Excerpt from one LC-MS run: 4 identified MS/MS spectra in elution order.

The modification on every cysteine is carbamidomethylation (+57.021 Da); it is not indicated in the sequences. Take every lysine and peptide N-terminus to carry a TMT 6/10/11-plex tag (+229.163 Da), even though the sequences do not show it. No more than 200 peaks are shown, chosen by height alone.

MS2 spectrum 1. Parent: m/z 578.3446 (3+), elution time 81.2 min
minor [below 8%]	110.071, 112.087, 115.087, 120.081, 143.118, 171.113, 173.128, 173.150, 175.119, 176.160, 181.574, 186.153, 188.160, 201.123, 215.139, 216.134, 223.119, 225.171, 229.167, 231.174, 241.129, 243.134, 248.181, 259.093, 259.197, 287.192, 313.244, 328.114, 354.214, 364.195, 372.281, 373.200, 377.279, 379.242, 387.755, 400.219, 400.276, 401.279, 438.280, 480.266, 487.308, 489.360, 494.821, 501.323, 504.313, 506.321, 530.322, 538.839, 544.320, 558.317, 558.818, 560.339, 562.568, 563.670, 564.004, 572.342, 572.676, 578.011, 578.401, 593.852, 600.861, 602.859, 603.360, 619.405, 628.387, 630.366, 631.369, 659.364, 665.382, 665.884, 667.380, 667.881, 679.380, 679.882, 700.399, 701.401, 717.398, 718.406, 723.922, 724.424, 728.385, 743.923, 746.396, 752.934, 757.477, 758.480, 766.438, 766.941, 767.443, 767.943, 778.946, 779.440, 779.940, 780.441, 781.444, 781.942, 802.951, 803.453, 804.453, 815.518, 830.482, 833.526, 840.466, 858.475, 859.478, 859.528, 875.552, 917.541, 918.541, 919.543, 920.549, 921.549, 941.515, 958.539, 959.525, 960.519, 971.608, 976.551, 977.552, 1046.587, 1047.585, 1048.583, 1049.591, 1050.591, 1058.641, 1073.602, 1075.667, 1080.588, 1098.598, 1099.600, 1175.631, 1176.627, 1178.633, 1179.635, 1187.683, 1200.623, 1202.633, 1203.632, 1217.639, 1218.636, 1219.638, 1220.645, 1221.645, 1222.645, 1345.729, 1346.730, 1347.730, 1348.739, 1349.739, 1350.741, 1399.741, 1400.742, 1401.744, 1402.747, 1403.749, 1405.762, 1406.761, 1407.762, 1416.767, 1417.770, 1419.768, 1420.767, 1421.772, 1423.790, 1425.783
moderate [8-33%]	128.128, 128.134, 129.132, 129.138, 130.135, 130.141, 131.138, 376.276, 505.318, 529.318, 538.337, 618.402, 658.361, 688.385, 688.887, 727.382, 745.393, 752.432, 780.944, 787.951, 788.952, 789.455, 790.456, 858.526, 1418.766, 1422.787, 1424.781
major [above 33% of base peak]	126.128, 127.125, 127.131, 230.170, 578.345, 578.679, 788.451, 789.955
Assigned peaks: 376.28 is y1 +K; 505.32 is y2 +E; 618.40 is y3 +L; 387.76 is y4^2 +R; 875.55 is y5 +T; 438.28 is y5^2; 494.82 is y6^2 +I; 1075.67 is y7 +S; 538.34 is y7^2; 602.86 is y8^2 +E; 667.38 is y9^2 +E; 723.92 is y10^2 +L; 287.19 is b1 +G; 400.28 is b2 +L; 529.32 is b3 +E; 658.36 is b4 +E; 745.39 is b5 +S; 858.48 is b6 +I; 959.53 is b7 +T; 558.32 is b8^2 +R; 679.38 is b10^2 +LE; 487.31 is y2-18; 757.48 is y4-17; 379.24 is y4-17^2; 858.53 is y5-17; 971.61 is y6-17; 1058.64 is y7-17; 1187.68 is y8-17; 593.85 is y8-18^2; 727.38 is b5-18; 840.47 is b6-18; 941.52 is b7-18; 1098.60 is b8-17; 259.20 is a1; 372.28 is a2; 501.32 is a3; 630.37 is a4; 717.40 is a5; 830.48 is a6; 572.34 is parent-18^3; 578.35 is parent^3; 173.13 is SI-28 internal; 201.12 is SI internal; 215.14 is IT internal; 243.13 is LE internal; 259.09 is EE internal; 112.09 is immonium R-17; 230.17 is cleaved tag; 126.13 is tag reporter; 127.13 is tag reporter; 127.13 is tag reporter; 128.13 is tag reporter; 128.13 is tag reporter; 129.13 is tag reporter; 129.14 is tag reporter; 130.14 is tag reporter; 130.14 is tag reporter; 131.14 is tag reporter; 231.17 is cleaved tag+i; 377.28 is y1+i; 401.28 is b2+i; 506.32 is y2+i; 530.32 is b3+i; 538.84 is y7^2+i; 558.82 is b8^2+i; 572.68 is parent-18^3+i; 578.68 is parent^3+i; 603.36 is y8^2+i; 619.41 is y3+i; 631.37 is a4+i; 659.36 is b4+i; 667.88 is y9^2+i; 679.88 is b10^2+i; 718.41 is a5+i; 724.42 is y10^2+i; 728.39 is b5-18+i; 746.40 is b5+i; 758.48 is y4-17+i; 859.48 is b6+i; 859.53 is y5-17+i; 1099.60 is b8-17+i
Rank 1: GLEESITRLEK
Estimated probability: 99%

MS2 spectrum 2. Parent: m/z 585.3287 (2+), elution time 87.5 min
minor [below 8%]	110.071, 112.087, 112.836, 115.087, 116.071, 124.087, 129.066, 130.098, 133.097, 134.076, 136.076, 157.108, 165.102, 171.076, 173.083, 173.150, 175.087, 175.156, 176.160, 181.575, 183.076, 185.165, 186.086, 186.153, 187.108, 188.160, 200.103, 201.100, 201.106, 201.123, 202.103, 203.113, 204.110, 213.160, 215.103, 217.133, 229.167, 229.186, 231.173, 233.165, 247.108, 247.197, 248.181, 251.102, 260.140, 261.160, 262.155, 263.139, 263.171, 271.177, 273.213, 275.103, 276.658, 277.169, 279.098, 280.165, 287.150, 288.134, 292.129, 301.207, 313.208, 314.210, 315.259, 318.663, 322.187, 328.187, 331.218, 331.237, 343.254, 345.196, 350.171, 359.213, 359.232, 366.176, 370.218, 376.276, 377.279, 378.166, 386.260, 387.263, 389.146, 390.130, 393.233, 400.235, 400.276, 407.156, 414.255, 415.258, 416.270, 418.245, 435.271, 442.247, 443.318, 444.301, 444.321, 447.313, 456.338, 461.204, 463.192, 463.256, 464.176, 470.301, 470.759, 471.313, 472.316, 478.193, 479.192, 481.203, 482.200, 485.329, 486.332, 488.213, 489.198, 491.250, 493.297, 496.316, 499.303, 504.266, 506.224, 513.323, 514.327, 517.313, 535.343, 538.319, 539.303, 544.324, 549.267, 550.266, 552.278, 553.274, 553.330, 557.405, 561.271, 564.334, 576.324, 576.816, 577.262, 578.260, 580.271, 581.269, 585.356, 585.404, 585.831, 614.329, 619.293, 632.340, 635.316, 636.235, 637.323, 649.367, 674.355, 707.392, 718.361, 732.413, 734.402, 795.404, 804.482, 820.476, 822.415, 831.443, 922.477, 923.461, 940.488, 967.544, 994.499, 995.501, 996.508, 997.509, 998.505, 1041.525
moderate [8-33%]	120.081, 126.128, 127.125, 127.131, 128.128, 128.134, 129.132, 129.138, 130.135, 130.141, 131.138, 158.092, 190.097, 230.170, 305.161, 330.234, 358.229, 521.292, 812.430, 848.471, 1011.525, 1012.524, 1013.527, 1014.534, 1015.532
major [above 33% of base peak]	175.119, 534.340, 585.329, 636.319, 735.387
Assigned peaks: 175.12 is y1 +R; 322.19 is y2 +F; 435.27 is y3 +L; 534.34 is y4 +V; 649.37 is y5 +D; 812.43 is y6 +Y; 358.23 is b1 +Q; 521.29 is b2 +Y; 636.32 is b3 +D; 735.39 is b4 +V; 848.47 is b5 +L; 157.11 is y1-18; 158.09 is y1-17; 305.16 is y2-17; 418.25 is y3-17; 517.31 is y4-17; 632.34 is y5-17; 795.40 is y6-17; 504.27 is b2-17; 619.29 is b3-17; 718.36 is b4-17; 831.44 is b5-17; 330.23 is a1; 493.30 is a2; 707.39 is a4; 820.48 is a5; 576.32 is parent-18^2; 576.82 is parent-17^2; 585.33 is parent^2; 185.17 is VL-28 internal; 187.11 is DV-28 internal; 213.16 is VL internal; 215.10 is DV internal; 233.17 is LF-28 internal; 251.10 is YD-28 internal; 261.16 is LF internal; 279.10 is YD internal; 328.19 is DVL internal; 378.17 is YDV internal; 491.25 is YDVL internal; 112.09 is immonium R-17; 120.08 is immonium F; 136.08 is immonium Y; 230.17 is cleaved tag; 126.13 is tag reporter; 127.13 is tag reporter; 127.13 is tag reporter; 128.13 is tag reporter; 128.13 is tag reporter; 129.13 is tag reporter; 129.14 is tag reporter; 130.14 is tag reporter; 130.14 is tag reporter; 131.14 is tag reporter; 231.17 is cleaved tag+i; 331.24 is a1+i; 359.23 is b1+i; 535.34 is y4+i; 585.83 is parent^2+i; 637.32 is b3+i
Rank 1: QYDVLFR
Estimated probability: 99%

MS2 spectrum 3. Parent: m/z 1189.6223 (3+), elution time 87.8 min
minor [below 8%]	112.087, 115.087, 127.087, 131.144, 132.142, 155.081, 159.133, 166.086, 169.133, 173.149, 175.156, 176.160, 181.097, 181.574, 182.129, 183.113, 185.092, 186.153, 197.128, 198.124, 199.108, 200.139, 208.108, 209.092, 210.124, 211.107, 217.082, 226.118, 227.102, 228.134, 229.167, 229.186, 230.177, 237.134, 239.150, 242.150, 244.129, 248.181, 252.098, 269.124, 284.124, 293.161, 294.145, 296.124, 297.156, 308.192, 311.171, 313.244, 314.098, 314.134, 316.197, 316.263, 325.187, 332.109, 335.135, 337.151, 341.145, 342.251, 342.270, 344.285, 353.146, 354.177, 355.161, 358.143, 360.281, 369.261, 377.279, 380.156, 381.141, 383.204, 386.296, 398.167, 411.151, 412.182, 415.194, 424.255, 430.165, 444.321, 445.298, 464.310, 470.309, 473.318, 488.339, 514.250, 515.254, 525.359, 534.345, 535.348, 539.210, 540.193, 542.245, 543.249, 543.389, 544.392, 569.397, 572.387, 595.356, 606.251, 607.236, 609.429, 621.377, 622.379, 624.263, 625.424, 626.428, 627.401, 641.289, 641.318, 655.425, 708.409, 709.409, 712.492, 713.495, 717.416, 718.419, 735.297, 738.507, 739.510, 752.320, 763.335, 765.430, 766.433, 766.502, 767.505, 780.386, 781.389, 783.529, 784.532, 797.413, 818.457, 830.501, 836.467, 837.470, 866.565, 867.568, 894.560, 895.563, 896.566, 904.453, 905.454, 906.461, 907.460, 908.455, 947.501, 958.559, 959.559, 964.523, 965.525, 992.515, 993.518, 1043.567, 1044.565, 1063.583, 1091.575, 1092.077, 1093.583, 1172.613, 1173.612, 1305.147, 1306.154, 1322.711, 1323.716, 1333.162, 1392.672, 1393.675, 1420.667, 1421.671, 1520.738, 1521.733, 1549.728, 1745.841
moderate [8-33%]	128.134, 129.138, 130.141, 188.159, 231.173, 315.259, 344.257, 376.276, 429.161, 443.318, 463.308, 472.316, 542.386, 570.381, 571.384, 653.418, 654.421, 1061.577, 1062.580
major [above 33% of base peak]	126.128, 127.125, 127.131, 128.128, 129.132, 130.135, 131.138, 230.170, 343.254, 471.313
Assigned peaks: 376.28 is y1 +K; 463.31 is y2 +S; 534.35 is y3 +A; 621.38 is y4 +S; 708.41 is y5 +S; 765.43 is y6 +G; 836.47 is y7 +A; 964.52 is y8 +Q; 1061.58 is y9 +P; 1305.15 is y23^2; 343.25 is b1 +L; 471.31 is b2 +Q; 570.38 is b3 +V; 717.42 is b4 +M(ox); 830.50 is b5 +I; 958.56 is b6 +Q; 445.30 is y2-18; 818.46 is y7-18; 947.50 is y8-17; 1043.57 is y9-18; 1172.61 is y10-17; 653.42 is b4-64; 766.50 is b5-64; 894.56 is b6-64; 1322.71 is b10-64; 315.26 is a1; 443.32 is a2; 542.39 is a3; 127.09 is GP-28 internal; 155.08 is GP internal; 185.09 is PS internal; 198.12 is QP-28 internal; 199.11 is PE-28 internal; 200.14 is QV-28 internal; 209.09 is PE-18 internal; 217.08 is SE internal; 226.12 is QP internal; 227.10 is PE internal; 228.13 is QV internal; 242.15 is IQ internal; 269.12 is NGP internal; 284.12 is GPE internal; 296.12 is PSE-18 internal; 297.16 is PQA internal; 314.10 is SED-18 internal; 314.13 is PSE internal; 332.11 is SED internal; 337.15 is PEQ-18 internal; 341.15 is PEN internal; 354.18 is QPQ internal; 355.16 is PEQ internal; 369.26 is IVR internal; 383.20 is RPE internal; 398.17 is PENG internal; 412.18 is GPEQ internal; 429.16 is PSED internal; 542.25 is PSEDI internal; 624.26 is PENGPE internal; 641.32 is PSEDIV internal; 112.09 is immonium R-17; 230.17 is cleaved tag; 126.13 is tag reporter; 127.13 is tag reporter; 127.13 is tag reporter; 128.13 is tag reporter; 128.13 is tag reporter; 129.13 is tag reporter; 129.14 is tag reporter; 130.14 is tag reporter; 130.14 is tag reporter; 131.14 is tag reporter; 131.14 is tag reporter; 132.14 is tag reporter+i; 231.17 is cleaved tag+i; 316.26 is a1+i; 344.26 is b1+i; 377.28 is y1+i; 430.17 is PSED internal+i; 444.32 is a2+i; 464.31 is y2+i; 472.32 is b2+i; 473.32 is b2+2i; 535.35 is y3+i; 543.25 is PSEDI internal+i; 543.39 is a3+i; 544.39 is a3+2i; 571.38 is b3+i; 572.39 is b3+2i; 622.38 is y4+i; 654.42 is b4-64+i; 655.43 is b4-64+2i; 709.41 is y5+i; 718.42 is b4+i; 766.43 is y6+i; 767.51 is b5-64+i; 837.47 is y7+i; 895.56 is b6-64+i; 896.57 is b6-64+2i; 959.56 is b6+i; 965.53 is y8+i; 1044.57 is y9-18+i; 1062.58 is y9+i; 1063.58 is y9+2i; 1173.61 is y10-17+i; 1323.72 is b10-64+i
Rank 1: LQVM(ox)IQPSEDIVRPENGPEQPQAGSSASK
Estimated probability: 99%

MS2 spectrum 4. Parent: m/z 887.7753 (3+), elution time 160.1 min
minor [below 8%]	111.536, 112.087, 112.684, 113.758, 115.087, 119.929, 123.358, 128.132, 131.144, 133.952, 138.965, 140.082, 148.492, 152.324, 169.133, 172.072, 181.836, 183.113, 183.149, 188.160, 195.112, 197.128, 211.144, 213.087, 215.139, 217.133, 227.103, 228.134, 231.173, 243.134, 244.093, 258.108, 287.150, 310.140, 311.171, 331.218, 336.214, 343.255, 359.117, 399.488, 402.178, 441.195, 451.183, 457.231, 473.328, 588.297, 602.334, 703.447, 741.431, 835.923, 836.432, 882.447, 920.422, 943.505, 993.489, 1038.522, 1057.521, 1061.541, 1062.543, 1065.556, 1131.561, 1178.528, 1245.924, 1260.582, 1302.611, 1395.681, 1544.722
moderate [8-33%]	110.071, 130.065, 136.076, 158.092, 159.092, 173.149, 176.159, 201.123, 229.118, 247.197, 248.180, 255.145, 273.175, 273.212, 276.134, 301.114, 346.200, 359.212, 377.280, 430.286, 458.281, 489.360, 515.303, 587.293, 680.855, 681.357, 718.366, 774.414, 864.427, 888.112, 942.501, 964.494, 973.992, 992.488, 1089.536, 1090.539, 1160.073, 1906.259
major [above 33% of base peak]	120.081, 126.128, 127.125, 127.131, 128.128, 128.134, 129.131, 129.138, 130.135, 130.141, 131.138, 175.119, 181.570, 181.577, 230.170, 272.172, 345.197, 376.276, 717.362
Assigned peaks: 175.12 is y1 +R; 272.17 is y2 +P; 587.29 is y4 +WE; 942.50 is y7 +LLE; 1057.52 is y8 +D; 680.86 is y10^2 +FR; 345.20 is b1 +D; 458.28 is b2 +L; 515.30 is b3 +G; 602.33 is b4 +S; 717.36 is b5 +D; 864.43 is b6 +F; 992.49 is b7 +Q; 1089.54 is b8 +P; 158.09 is y1-17; 255.15 is y2-17; 964.49 is b15-18^2; 430.29 is a2; 836.43 is a6; 1061.54 is a8; 310.14 is PPD internal; 112.09 is immonium R-17; 120.08 is immonium F; 159.09 is immonium W; 230.17 is cleaved tag; 126.13 is tag reporter; 127.13 is tag reporter; 127.13 is tag reporter; 128.13 is tag reporter; 128.13 is tag reporter; 128.13 is tag reporter; 129.13 is tag reporter; 129.14 is tag reporter; 130.14 is tag reporter; 130.14 is tag reporter; 131.14 is tag reporter; 131.14 is tag reporter; 231.17 is cleaved tag+i; 273.18 is y2+i; 346.20 is b1+i; 681.36 is y10^2+i; 718.37 is b5+i; 943.51 is y7+i; 993.49 is b7+i; 1062.54 is a8+i; 1090.54 is b8+i
Rank 1: DLGSDFQPPDFRDLLEWEPR
Estimated probability: 99%

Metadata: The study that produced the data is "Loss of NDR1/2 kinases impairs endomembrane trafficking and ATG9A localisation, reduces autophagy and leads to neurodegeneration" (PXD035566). In terms of species, the sample is from Mus musculus. The sample: strain: C57BL/6J background; material: hippocampus; time: postnatal day 20; extract: total proteome (phospho-enrichment flow-through), high-pH reversed-phase fraction; tmt mix: 5 control and 5 Ndr1/2 double knockout hippocampi; fraction: high-pH fraction 4. Enzymatic digestion was performed using trypsin. Instrument = Orbitrap Eclipse; fragmentation = HCD.